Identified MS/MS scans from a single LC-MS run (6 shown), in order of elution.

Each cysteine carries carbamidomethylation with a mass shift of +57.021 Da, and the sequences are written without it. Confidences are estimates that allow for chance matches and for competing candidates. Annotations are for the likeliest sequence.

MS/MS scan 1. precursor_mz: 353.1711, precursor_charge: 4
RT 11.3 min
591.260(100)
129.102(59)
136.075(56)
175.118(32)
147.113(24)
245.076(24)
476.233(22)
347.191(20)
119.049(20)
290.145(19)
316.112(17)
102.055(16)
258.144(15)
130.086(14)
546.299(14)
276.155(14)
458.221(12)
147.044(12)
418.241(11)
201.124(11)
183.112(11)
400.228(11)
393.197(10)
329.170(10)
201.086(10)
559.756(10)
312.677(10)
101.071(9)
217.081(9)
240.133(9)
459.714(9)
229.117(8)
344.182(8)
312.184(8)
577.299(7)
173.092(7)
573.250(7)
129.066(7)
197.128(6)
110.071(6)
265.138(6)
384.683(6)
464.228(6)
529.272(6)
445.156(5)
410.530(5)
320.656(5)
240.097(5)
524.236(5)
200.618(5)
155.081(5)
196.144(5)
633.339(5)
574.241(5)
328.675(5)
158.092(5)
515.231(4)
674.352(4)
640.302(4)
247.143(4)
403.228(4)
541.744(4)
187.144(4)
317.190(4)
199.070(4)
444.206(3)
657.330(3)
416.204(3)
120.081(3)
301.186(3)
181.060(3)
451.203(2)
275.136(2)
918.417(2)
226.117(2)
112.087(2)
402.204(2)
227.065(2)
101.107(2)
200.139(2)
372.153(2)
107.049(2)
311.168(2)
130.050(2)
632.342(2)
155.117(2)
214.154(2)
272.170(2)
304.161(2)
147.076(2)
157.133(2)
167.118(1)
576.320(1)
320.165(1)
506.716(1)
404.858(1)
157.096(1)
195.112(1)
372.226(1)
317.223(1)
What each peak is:
175.118: y1
290.145: y2
418.241: y3
546.299: y4
674.352: y5
402.204: y6++
918.417: y7
459.714: y7++
524.236: y8++
559.756: y9++
416.204: y10+++
158.092: y1-NH3
400.228: y3-H2O
200.618: y3-H2O++
529.272: y4-NH3
265.138: y4-NH3++
657.330: y5-NH3
328.675: y5-H2O++
329.170: y5-NH3++
393.197: y6-H2O++
451.203: y7-NH3++
515.231: y8-H2O++
275.136: b2-NH3
316.112: internal-AED
444.206: internal-KAED
445.156: internal-AEDE
101.071: Q immonium
101.107: K immonium
102.055: E immonium
112.087: R-NH3 immonium
136.075: Y immonium
Peptide: YKAEDEQQKDR 99%
Modifications: none | Calculated monoisotopic mass: 1408.6583 Da | Intensity explained: 33% | Measured neutral mass: 1408.655 Da

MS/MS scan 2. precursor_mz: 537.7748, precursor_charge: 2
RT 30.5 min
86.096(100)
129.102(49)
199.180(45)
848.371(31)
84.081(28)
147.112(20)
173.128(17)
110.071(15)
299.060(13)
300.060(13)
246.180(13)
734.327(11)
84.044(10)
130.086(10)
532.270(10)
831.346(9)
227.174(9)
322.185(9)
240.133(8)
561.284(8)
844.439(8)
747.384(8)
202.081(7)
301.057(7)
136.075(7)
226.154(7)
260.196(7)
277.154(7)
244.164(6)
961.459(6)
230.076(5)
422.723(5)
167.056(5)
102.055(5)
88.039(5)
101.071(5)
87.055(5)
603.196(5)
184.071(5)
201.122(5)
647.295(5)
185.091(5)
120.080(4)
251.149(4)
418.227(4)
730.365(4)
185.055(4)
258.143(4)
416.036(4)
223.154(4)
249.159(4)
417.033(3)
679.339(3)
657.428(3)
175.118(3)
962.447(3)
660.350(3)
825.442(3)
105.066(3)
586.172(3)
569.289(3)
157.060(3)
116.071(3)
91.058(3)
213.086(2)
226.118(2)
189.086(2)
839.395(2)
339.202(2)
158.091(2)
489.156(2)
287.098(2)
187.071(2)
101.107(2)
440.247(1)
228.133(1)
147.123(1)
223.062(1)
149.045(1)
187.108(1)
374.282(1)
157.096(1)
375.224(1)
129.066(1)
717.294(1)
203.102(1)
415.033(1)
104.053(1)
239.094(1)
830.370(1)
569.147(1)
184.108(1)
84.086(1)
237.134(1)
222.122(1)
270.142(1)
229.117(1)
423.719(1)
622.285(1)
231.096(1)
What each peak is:
147.112: y1
246.180: y2
418.227: y4
532.270: y5
647.295: y6
734.327: y7
848.371: y8
961.459: y9
227.174: b2
129.102: y1-H2O
130.086: y1-NH3
717.294: y7-NH3
831.346: y8-NH3
199.180: a2
184.071: internal-NS-H2O
202.081: internal-NS
228.133: internal-LN
230.076: internal-DN
287.098: internal-DNG
84.081: K-NH3 immonium
86.096: L/I immonium
87.055: N immonium
88.039: D immonium
101.107: K immonium
Peptide: LLNSDNGDVK 99%
Modifications: none | Calculated monoisotopic mass: 1073.5353 Da | Intensity explained: 56% | Measured neutral mass: 1073.535 Da

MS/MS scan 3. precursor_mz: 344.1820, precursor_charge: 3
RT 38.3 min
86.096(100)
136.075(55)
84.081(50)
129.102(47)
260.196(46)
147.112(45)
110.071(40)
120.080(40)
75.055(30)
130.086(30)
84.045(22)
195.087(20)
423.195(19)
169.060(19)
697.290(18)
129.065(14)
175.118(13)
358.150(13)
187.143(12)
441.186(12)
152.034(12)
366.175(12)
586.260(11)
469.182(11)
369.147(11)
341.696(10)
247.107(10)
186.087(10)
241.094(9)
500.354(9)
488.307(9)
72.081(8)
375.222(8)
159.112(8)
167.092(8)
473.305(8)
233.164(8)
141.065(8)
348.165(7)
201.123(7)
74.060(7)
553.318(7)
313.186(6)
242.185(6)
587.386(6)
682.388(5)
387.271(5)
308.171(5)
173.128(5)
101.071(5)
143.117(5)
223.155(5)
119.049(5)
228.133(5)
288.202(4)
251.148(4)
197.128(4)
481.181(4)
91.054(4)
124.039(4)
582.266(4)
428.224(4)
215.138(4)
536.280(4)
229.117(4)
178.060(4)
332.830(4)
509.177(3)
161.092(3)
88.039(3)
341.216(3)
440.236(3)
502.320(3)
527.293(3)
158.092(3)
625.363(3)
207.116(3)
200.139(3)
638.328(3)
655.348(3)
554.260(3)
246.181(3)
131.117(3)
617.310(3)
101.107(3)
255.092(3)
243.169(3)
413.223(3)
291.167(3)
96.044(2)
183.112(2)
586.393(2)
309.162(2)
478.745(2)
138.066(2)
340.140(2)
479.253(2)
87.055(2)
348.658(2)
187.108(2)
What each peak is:
147.112: y1
74.060: y1++
260.196: y2
375.222: y3
488.307: y4
625.363: y5
313.186: y5++
682.388: y6
341.696: y6++
228.133: y6+++
186.087: b2
129.102: y1-H2O
130.086: y1-NH3
242.185: y2-H2O
243.169: y2-NH3
478.745: y8-NH3++
169.060: b2-NH3
158.092: a2
308.171: internal-GHI
358.150: internal-YGH
366.175: internal-HID
423.195: internal-GHID
84.045: Q-NH3 immonium
84.081: K-NH3 immonium
86.096: L/I immonium
88.039: D immonium
101.071: Q immonium
101.107: K immonium
110.071: H immonium
136.075: Y immonium
Peptide: GQYGHIDLK 99%
Modifications: none | Calculated monoisotopic mass: 1029.5243 Da | Intensity explained: 57% | Measured neutral mass: 1029.524 Da
Probably co-isolated: IFLQVHGSK [z=3] - y3 291.167, y4 428.224, y5 527.293, y6 655.348

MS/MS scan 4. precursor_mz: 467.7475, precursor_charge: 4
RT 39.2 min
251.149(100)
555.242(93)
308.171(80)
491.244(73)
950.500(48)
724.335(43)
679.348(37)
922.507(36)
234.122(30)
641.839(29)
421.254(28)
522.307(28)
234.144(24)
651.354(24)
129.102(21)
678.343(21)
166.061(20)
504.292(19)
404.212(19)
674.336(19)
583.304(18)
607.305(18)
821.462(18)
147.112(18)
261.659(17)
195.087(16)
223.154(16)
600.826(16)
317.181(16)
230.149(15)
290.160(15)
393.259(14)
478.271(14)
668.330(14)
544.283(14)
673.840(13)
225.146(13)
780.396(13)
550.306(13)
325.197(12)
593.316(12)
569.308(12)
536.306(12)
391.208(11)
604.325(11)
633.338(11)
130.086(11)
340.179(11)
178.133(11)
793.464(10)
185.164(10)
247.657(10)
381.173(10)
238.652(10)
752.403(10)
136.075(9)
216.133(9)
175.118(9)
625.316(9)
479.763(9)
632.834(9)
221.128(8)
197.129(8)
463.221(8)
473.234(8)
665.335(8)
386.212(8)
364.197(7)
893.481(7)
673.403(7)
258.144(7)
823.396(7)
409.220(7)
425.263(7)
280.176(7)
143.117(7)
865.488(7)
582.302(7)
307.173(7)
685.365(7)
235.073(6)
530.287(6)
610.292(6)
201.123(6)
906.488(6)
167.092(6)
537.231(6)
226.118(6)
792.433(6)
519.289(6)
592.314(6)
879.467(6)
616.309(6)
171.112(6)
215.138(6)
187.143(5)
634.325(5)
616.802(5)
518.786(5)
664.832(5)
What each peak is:
147.112: y1
234.144: y2
555.242: y5
668.330: y6
463.221: y8++
625.316: y11++
673.840: y12++
251.149: b2
308.171: b3
421.254: b4
522.307: b5
536.306: b10++
600.826: b11++
129.102: y1-H2O
130.086: y1-NH3
216.133: y2-H2O
317.181: y3-CH4SO
404.212: y4-CH4SO
491.244: y5-CH4SO
537.231: y5-H2O
604.325: y6-CH4SO
593.316: y11-CH4SO++
616.309: y11-H2O++
616.802: y11-NH3++
641.839: y12-CH4SO++
664.832: y12-H2O++
290.160: b3-H2O
504.292: b5-H2O
592.314: b11-NH3++
223.154: a2
280.176: a3
393.259: a4
325.197: internal-PAR
409.220: internal-HGLT
550.306: internal-PARPQ
679.348: internal-PARPQE
665.335: y12-H2O++ isotope
674.336: y12++ isotope
Peptide: LHGLTPARPQELSSM(+15.99)SK 99%
Modifications: oxidation on M15 | Calculated monoisotopic mass: 1866.9622 Da | Intensity explained: 54% | Measured neutral mass: 1866.961 Da

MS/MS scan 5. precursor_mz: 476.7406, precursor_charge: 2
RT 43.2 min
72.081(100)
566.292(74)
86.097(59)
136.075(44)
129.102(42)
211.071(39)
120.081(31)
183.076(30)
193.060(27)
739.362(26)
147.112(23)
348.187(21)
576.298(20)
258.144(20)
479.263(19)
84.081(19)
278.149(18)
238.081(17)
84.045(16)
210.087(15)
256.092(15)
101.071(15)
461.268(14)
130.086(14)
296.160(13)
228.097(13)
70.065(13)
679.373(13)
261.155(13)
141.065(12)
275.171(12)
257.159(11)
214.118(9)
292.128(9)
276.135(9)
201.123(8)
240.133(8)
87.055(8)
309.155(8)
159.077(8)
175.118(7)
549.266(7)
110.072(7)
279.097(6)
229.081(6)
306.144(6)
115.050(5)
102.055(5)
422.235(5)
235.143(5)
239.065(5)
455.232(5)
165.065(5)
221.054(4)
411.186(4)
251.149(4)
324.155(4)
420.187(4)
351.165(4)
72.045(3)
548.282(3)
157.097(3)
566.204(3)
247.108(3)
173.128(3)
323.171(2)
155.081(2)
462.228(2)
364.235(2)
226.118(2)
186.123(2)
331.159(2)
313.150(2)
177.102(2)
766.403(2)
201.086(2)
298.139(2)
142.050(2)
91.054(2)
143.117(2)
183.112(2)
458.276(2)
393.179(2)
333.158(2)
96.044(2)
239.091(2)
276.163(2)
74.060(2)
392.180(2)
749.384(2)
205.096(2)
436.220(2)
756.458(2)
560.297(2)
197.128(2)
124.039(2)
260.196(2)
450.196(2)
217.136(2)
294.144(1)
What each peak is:
147.112: y1
261.155: y2
348.187: y3
461.268: y4
576.298: y5
739.362: y6
115.050: b2
214.118: b3
129.102: y1-H2O
130.086: y1-NH3
331.159: y3-NH3
87.055: a2
186.123: a3
392.180: internal-YDI
72.081: V immonium
84.081: K-NH3 immonium
86.097: L/I immonium
136.075: Y immonium
Peptide: GGVYDISNK 99%
Modifications: none | Calculated monoisotopic mass: 951.4662 Da | Intensity explained: 40% | Measured neutral mass: 951.467 Da

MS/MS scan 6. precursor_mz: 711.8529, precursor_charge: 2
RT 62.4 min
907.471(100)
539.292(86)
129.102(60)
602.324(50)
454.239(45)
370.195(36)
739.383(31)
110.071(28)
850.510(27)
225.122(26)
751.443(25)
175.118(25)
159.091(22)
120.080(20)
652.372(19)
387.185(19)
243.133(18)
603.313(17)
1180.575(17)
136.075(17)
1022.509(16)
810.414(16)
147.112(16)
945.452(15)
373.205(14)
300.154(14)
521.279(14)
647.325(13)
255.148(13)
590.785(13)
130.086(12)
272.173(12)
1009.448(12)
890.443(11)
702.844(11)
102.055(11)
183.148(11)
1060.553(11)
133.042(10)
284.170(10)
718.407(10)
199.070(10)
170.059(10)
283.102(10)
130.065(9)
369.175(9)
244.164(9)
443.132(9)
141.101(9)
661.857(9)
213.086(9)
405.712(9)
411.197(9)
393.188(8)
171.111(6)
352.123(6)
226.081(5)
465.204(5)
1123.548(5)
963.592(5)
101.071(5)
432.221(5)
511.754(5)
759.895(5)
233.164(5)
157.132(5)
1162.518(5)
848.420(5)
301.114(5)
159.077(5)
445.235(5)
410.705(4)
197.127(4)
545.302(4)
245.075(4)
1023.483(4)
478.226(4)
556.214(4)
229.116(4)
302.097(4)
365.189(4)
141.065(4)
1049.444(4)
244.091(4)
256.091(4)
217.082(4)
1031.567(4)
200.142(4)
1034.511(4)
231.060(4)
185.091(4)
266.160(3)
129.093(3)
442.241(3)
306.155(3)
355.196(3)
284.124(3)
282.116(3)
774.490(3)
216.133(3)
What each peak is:
175.118: y1
432.221: y3
545.302: y4
602.324: y5
739.383: y6
370.195: y6++
810.414: y7
405.712: y7++
907.471: y8
454.239: y8++
1022.509: y9
511.754: y9++
1123.548: y10
1180.575: y11
590.785: y11++
647.325: y12++
243.133: b2
300.154: b3
411.197: b8++
890.443: y8-NH3
445.235: y8-H2O++
225.122: b2-H2O
102.055: a1
702.844: prec-H2O++
141.065: internal-GT-H2O
159.077: internal-GT
171.111: internal-LG
185.091: internal-DP-CO
199.070: internal-TD-H2O
213.086: internal-DP
217.082: internal-TD
284.124: internal-DPA
306.155: internal-PAH
387.185: internal-LGTD
101.071: Q immonium
110.071: H immonium
Peptide: (+42.01)-SLGTDPAHGIQER 99%
Modifications: acetylation on the N-terminus | Calculated monoisotopic mass: 1421.6899 Da | Intensity explained: 47% | Measured neutral mass: 1421.691 Da
Probably co-isolated: ENGCLVVLPGTHK [z=2] - y1 147.112, b2 244.091, y2 284.170, b3 301.114, y4 442.241, y5 539.292, y6 652.372, y7 751.443, y8 850.510, y9 963.592

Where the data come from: organism=Mytilus edulis. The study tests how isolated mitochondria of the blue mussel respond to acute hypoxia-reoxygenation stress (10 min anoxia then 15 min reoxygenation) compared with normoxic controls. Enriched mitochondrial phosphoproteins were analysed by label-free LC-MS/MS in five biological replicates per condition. Sample details: material: digestive gland mitochondria; extract: phosphoprotein enrichment; treatment: hypoxia-reoxygenation (10 min anoxia, 15 min reoxygenation). Digestion of the proteins employed trypsin. MS instrument: Q Exactive.